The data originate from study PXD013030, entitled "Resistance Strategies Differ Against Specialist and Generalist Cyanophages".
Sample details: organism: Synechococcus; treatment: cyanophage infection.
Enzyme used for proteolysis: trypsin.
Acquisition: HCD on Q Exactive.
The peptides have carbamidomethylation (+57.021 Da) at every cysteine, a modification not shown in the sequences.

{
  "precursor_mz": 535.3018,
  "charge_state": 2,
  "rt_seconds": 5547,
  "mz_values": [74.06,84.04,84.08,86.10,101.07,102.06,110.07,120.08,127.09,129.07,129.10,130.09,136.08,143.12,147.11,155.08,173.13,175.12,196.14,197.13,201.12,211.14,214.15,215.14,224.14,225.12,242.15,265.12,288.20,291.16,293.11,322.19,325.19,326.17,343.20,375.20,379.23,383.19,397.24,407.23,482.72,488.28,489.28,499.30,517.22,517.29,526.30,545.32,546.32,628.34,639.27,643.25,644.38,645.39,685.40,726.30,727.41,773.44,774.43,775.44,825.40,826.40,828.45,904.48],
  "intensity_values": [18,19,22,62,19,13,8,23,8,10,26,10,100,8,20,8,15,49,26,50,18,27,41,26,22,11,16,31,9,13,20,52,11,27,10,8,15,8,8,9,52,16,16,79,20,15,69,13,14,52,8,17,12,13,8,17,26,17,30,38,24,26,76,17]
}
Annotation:
175.12 y1
499.30 y4
628.34 y5
727.41 y6
828.45 y7
242.15 b2
224.14 b2-H2O
225.12 b2-NH3
325.19 b3-H2O
326.17 b3-NH3
101.07 a1
214.15 a2
526.30 p-H2O²⁺
74.06 imm(T)
84.04 imm(E-H2O)
86.10 imm(L/I)
102.06 imm(E)
Potential peptides:
  QLTVEPVQR	confident
PTMs: none; Chemical formula: C46H80N14O15; Theoretical neutral mass: 1068.5928 Da; Error: -3.5 ppm; Backbone bonds with an ion: 5 of 8; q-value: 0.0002; Measured neutral mass: 1068.589 Da